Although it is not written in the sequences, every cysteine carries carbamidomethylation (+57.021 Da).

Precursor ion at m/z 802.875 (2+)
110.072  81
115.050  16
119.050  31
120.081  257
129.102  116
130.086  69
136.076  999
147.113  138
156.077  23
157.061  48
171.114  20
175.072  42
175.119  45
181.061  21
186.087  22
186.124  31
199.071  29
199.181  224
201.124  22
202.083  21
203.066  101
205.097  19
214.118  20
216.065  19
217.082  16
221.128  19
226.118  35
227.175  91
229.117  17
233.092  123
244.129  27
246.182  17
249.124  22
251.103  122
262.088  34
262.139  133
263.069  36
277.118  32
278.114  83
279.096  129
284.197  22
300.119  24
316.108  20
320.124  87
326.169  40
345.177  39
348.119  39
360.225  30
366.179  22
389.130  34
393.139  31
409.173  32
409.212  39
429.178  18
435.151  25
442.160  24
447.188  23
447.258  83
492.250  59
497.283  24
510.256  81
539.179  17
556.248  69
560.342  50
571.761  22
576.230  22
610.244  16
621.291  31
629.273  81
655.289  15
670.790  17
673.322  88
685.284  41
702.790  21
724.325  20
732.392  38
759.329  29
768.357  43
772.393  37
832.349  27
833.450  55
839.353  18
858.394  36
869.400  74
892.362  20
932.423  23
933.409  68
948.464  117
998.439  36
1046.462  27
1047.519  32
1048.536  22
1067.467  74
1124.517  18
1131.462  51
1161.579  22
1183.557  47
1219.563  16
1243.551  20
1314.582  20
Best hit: LIANM(+15.99)NCVYTFDK
Estimated confidence: 0.99
Next best: none
Explained intensity: 43%
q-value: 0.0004
Species: Spodoptera frugiperda
Order not shown by the fragments: A3-M5, N6-C7
Assignments: [(120.081, "imm. F"), (129.102, "y1-H2O"), (130.086, "y1-NH3"), (136.076, "imm. Y"), (147.113, "y1"), (186.087, "internal-AN"), (199.181, "a2"), (221.128, "internal-TF-CO"), (227.175, "b2"), (244.129, "y2-H2O"), (249.124, "internal-TF"), (262.139, "y2"), (409.212, "y3"), (492.250, "y4-H2O"), (510.256, "y4"), (772.393, "y6"), (932.423, "b8"), (1046.462, "y8"), (1314.582, "y11-CH4SO")]

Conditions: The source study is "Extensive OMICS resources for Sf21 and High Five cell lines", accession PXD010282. Species listed for the study: Spodoptera frugiperda and Trichoplusia ni. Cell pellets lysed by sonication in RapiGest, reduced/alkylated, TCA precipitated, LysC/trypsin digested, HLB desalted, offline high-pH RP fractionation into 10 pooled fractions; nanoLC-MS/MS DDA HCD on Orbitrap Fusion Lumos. Sample details: strain: Sf21; material: cells; extract: tryptic peptides, high pH reversed-phase prefractionated; method: MaxQuant Andromeda peak list, HCD FTMS. Digestion: trypsin. Processing: isotope clusters collapsed and converted to charge 1; other peaks left as measured.